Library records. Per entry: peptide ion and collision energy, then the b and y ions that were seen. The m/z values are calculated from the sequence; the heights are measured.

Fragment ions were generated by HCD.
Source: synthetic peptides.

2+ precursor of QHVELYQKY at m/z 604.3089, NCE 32
- [182.081, 26] "y1"
- [266.125, 35] "b2"
- [310.176, 100] "y2"
- [365.193, 23] "b3"
- [438.235, 11] "y3"
- [494.236, 11] "b4"
- [513.772, 18] "b8++"
- [540.280, 14] "y8++"
- [601.298, 17] "y4"
- [607.320, 32] "b5"
- [714.382, 12] "y5"
- [770.383, 34] "b6"
- [843.425, 23] "y6"
- [898.442, 12] "b7"
- [942.493, 23] "y7"

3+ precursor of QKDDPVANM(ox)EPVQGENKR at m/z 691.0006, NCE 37
- [175.119, 15] "y1"
- [302.164, 1] "y5++"
- [303.214, 4] "y2"
- [366.193, 3] "y6++"
- [372.188, 1] "b3"
- [415.728, 2] "y7++"
- [417.257, 8] "y3"
- [434.712, 3] "b8++"
- [464.254, 22] "y8++"
- [487.215, 5] "b4"
- [508.229, 1] "b9++"
- [546.299, 4] "y4"
- [584.267, 3] "b5"
- [602.293, 1] "y10++"
- [603.321, 38] "y5"
- [659.314, 3] "y11++"
- [683.336, 3] "b6"
- [694.833, 4] "y12++"
- [731.379, 44] "y6"
- [754.373, 4] "b7"
- [792.894, 7] "y14++"
- [830.448, 16] "y7"
- [850.407, 5] "y15++"
- [868.416, 2] "b8"
- [927.501, 100] "y8"
- [1056.543, 15] "y9"
- [1144.494, 2] "b10"
- [1203.579, 2] "y10"
- [1317.622, 2] "y11"
- [1388.659, 2] "y12"

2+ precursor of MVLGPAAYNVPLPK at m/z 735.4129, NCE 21
- [231.116, 44] "b2"
- [244.166, 17] "y2"
- [344.200, 18] "b3"
- [357.250, 1] "y3"
- [401.222, 23] "b4"
- [454.302, 26] "y4"
- [535.306, 39] "y10++"
- [553.371, 3] "y5"
- [563.816, 33] "y11++"
- [569.312, 5] "b6"
- [620.358, 100] "y12++"
- [640.349, 11] "b7"
- [667.414, 7] "y6"
- [669.893, 5] "y13++"
- [803.412, 3] "b8"
- [830.477, 22] "y7"
- [901.514, 11] "y8"
- [917.455, 2] "b9"
- [972.551, 4] "y9"
- [1016.523, 12] "b10"
- [1069.604, 44] "y10"
- [1126.625, 42] "y11"
- [1226.660, 5] "b12"
- [1239.710, 18] "y12"

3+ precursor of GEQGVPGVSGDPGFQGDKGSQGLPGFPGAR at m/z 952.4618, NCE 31
- [175.119, 6] "y1"
- [187.071, 31] "b2"
- [303.178, 2] "y3"
- [315.130, 13] "b3"
- [372.151, 35] "b4"
- [400.230, 30] "y4"
- [471.220, 18] "b5"
- [547.299, 2] "y5"
- [604.320, 3] "y6"
- [636.346, 2] "y13++"
- [701.373, 74] "y7"
- [722.371, 1] "y15++"
- [724.362, 2] "b8"
- [786.400, 3] "y16++"
- [814.457, 2] "y8"
- [859.934, 1] "y17++"
- [871.478, 12] "y9"
- [888.445, 3] "y18++"
- [936.971, 100] "y19++"
- [999.537, 5] "y10"
- [1022.995, 4] "y21++"
- [1066.511, 13] "y22++"
- [1086.569, 4] "y11"
- [1116.046, 2] "y23++"
- [1143.591, 16] "y12"
- [1193.083, 64] "y25++"
- [1271.128, 2] "y27++"
- [1271.686, 15] "y13"
- [1386.712, 2] "y14"
- [1443.734, 10] "y15"
- [1571.792, 4] "y16"
- [1775.882, 1] "y18"
- [1872.935, 13] "y19"

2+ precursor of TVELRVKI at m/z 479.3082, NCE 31
- [132.102, 4] "y1"
- [201.123, 22] "b2"
- [260.197, 3] "y2"
- [330.166, 3] "b3"
- [379.250, 5] "y6++"
- [428.784, 7] "y7++"
- [515.366, 6] "y4"
- [599.351, 3] "b5"
- [628.450, 21] "y5"
- [698.420, 2] "b6"
- [757.493, 100] "y6"
- [826.515, 6] "b7"
- [856.561, 7] "y7"

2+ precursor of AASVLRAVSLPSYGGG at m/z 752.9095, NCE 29
- [133.061, 2] "y2"
- [143.081, 2] "b2"
- [190.082, 4] "y3"
- [230.114, 1] "b3"
- [329.182, 1] "b4"
- [353.146, 9] "y4"
- [440.178, 2] "y5"
- [484.798, 2] "b10++"
- [533.324, 1] "b11++"
- [537.230, 100] "y6"
- [576.840, 1] "b12++"
- [598.367, 4] "b6"
- [650.314, 6] "y7"
- [658.372, 3] "b13++"
- [669.404, 2] "b7"
- [686.883, 2] "b14++"
- [768.473, 18] "b8"
- [855.505, 14] "b9"
- [968.589, 91] "b10"
- [1063.553, 2] "y11"
- [1152.674, 15] "b12"
- [1176.637, 3] "y12"
- [1315.737, 5] "b13"

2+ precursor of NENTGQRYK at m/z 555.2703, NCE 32
- [147.113, 12] "y1"
- [244.093, 62] "b2"
- [310.176, 10] "y2"
- [358.136, 13] "b3"
- [376.706, 8] "y6++"
- [400.686, 2] "b7++"
- [433.728, 41] "y7++"
- [459.183, 8] "b4"
- [466.277, 12] "y3"
- [498.249, 38] "y8++"
- [594.336, 11] "y4"
- [651.357, 63] "y5"
- [752.405, 54] "y6"
- [800.365, 9] "b7"
- [866.448, 100] "y7"
- [963.428, 6] "b8"
- [995.490, 6] "y8"